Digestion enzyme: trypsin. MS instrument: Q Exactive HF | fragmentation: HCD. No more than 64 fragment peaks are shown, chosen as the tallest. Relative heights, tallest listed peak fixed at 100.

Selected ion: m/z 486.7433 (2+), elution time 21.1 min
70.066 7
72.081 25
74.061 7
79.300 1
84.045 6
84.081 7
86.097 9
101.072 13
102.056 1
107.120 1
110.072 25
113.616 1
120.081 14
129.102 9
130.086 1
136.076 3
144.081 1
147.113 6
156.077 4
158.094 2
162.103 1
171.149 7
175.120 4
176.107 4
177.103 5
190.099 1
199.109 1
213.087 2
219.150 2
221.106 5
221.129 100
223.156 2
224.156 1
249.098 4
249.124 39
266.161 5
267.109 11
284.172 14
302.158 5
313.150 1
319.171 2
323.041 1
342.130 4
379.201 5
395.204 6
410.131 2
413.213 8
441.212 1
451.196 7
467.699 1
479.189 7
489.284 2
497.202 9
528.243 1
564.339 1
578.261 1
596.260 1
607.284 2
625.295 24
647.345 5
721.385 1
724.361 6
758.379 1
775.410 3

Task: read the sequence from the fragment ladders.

At charge 2+, a precursor m/z of 486.7433 gives a neutral mass of 971.472 Da.

y ions: C-terminus first, starting mass water plus a proton (19.018):
y1 147.113: +128.095 = K
y2 284.172: +137.059 = H
y3 413.213: +129.041 = E
y4 528.243: +115.030 = D
y5 625.295: +97.052 = P
y6 724.361: +99.066 = V
The last y ion falls 248.12 short of MH+, which corresponds to a gap consistent with F + T

Result: [gap 248.12]VPDEHK, incomplete where a mass is shown.

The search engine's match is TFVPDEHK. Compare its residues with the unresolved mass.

TF accounts for the 248.12 gap (calc. 248.116).
The whole peptide comes to 971.471 Da, against 971.472 measured.

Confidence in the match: 0.99
Annotated peaks:
- P immonium, 70.07
- V immonium, 72.08
- a1+, 74.06
- E-H2O immonium, 84.05
- K-NH3 immonium, 84.08
- E immonium, 102.06
- H immonium, 110.07
- F immonium, 120.08
- y1-H2O+, 129.10
- y1-NH3+, 130.09
- y1+, 147.11
- int PD, 213.09
- a2+, 221.13
- int EH-H2O, 249.10
- b2+, 249.12
- y2-H2O+, 266.16
- int EH, 267.11
- y2+, 284.17
- y5++, 313.15
- int PDE, 342.13
- y3-H2O+, 395.20
- y3+, 413.21
- int PDEH, 479.19
- y4+, 528.24
- y5-H2O+, 607.28
- y5+, 625.30
- y6+, 724.36